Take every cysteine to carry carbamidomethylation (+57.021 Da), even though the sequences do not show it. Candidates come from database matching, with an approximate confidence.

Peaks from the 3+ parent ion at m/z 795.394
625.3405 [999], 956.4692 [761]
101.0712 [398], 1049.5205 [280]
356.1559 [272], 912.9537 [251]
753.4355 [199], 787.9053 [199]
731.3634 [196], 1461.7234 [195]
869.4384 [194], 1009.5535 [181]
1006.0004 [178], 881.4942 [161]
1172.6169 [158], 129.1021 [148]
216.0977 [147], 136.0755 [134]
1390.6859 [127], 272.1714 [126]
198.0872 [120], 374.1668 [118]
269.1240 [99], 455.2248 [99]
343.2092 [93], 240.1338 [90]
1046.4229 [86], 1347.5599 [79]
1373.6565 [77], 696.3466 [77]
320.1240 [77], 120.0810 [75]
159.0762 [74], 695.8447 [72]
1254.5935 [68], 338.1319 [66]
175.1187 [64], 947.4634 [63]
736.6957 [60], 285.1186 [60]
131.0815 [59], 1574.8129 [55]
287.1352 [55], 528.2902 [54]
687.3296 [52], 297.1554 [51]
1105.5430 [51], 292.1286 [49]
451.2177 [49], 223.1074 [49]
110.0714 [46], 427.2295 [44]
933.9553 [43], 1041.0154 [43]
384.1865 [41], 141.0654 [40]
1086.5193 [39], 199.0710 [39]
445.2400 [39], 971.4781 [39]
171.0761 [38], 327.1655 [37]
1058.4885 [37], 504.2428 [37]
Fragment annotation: y1 +R at 175.12; y2 +P at 272.17; y3 +A at 343.21; y5 +GQ at 528.29; y6 +P at 625.34; y7 +K at 753.44; y8 +Q at 881.49; y9 +Q at 1009.55; y10 +Y at 1172.62; y11 +W[Dioxidation] at 1390.69; y11 2+ at 695.84; y12 +A at 1461.72; y12 2+ at 731.36; y13 +L at 1574.81; y13 2+ at 787.91; y14 2+ +Y at 869.44; y15 2+ +S at 912.95; y16 2+ +S at 956.47; y17 2+ +V at 1006.00; y18 2+ +S at 1049.52; b2 +AS at 159.08; b3 +Q at 287.14; b4 +S at 374.17; y11-NH3 at 1373.66; y11-NH3 2+ at 687.33; y16-H2O 2+ at 947.46; y18-NH3 2+ at 1041.02; b2-H2O at 141.07; b3-H2O at 269.12; b4-H2O at 356.16; b5-H2O at 455.22; a2 at 131.08; SQ-H2O internal at 198.09; SQ internal at 216.10; YQ internal at 292.13; QAP internal at 297.16; SSY-H2O internal at 320.12; SSY internal at 338.13; SSYL internal at 451.22; immonium Q at 101.07; immonium Y at 136.08; y11 2+ isotope at 696.35
Assignment: ASQSVSSYLAW[Dioxidation]YQQKPGQAPR
Match confidence: 0.90
Runners-up: nothing close
Mods: dioxidation on W11; Monoisotopic mass: 2383.1557 Da; Backbone bonds with an ion: 18 of 20; Observed mass: 2383.160 Da; Order taken from the database: A1-S2, G17-Q18

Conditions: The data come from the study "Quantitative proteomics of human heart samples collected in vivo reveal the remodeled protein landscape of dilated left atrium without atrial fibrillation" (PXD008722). The biological material was derived from Homo sapiens. Sample conditions: material: right atrium biopsy; clinical group: mitral valve regurgitation; fraction: 6. The proteins were cleaved with trypsin. Peptides were fragmented with HCD and the spectra were recorded on Q Exactive.